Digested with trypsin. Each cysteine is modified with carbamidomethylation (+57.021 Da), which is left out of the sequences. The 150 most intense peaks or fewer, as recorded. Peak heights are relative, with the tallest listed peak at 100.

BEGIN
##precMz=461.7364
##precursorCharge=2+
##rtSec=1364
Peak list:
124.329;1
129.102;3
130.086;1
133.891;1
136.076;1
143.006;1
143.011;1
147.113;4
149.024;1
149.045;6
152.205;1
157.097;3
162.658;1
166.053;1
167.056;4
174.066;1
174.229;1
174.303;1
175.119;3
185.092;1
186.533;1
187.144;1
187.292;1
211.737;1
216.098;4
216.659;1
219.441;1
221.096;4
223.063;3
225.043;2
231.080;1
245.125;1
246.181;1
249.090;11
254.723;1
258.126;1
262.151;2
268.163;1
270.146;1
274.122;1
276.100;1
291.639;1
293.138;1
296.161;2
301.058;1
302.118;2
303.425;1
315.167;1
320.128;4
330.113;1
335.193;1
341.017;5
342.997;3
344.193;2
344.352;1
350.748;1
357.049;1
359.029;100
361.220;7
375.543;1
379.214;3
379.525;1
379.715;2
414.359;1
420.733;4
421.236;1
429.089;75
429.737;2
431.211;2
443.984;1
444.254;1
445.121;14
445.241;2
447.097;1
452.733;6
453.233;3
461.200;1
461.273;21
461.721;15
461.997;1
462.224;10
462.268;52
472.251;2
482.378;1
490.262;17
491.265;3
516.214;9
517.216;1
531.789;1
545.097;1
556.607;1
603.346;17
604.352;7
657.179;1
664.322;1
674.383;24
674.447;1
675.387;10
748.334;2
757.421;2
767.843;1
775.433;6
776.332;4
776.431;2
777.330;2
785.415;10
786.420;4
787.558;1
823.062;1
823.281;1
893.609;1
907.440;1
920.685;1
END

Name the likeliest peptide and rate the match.
M(ox)TAIEVSR
Estimated probability: 99%

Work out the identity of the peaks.
y1 (175.119), b2-CH4SO (185.092), a2 (221.096), b2-H2O (231.080), y2-NH3 (245.125), b2 (249.090), y2 (262.151), b3-H2O (302.118), b3 (320.128), y3-NH3 (344.193), y3 (361.220), y7-H2O^2 (379.214), y7-H2O^2 13C (379.715), prec-CH4SO^2 (429.737), prec-H2O^2 (452.733), prec-H2O^2 13C (453.233), y4-H2O (472.251), y4 (490.262), y4 13C (491.265), y5 (603.346), y5 13C (604.352), y6 (674.383), y6 13C (675.387), y7-H2O (757.421), y7 (775.433), y7 13C (776.431)

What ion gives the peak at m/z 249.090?
m/z 249.090 is due to b2, that is, the first 2 residues (MT), charge 1+.

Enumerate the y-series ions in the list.
y1, y2, y3, y4, y5, y6 and y7.

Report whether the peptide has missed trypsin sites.
Missed sites: 0.